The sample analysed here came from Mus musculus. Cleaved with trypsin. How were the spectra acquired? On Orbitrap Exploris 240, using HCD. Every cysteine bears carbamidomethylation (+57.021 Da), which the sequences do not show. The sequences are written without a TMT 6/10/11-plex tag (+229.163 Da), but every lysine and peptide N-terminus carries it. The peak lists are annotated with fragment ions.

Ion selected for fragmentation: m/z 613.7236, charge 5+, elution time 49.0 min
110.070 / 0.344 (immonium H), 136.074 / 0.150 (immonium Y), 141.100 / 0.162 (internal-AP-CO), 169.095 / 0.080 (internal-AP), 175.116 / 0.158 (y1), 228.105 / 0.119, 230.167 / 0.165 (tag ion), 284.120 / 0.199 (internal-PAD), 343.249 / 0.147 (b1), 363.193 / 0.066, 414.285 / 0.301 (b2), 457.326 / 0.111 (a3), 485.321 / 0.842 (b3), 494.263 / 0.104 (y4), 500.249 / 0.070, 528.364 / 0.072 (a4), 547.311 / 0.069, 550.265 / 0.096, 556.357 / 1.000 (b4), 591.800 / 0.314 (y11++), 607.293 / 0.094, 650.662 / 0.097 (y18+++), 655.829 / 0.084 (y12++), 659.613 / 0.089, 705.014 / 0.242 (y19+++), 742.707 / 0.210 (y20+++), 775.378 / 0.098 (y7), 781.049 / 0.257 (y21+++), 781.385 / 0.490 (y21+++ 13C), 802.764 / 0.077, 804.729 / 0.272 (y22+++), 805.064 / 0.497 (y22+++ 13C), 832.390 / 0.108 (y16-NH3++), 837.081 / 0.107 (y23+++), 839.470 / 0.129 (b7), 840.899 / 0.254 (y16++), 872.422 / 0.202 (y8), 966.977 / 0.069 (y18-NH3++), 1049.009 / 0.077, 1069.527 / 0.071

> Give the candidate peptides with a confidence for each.
IAAAPADLYLRPGSEQPGRPGSHGYVR
Chance of being right: 99%

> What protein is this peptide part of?
Nuclear receptor corepressor 1 (Ncor1, Q60974), residues 1745 to 1771.

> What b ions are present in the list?
b1, b2, b3, b4 and b7.

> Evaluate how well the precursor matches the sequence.
m/z (calc) = 613.7314; error = -12.7 ppm.

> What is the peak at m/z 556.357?
The ion b4 gives the peak at m/z 556.357; it corresponds to the first 4 residues (IAAA), charge 1+.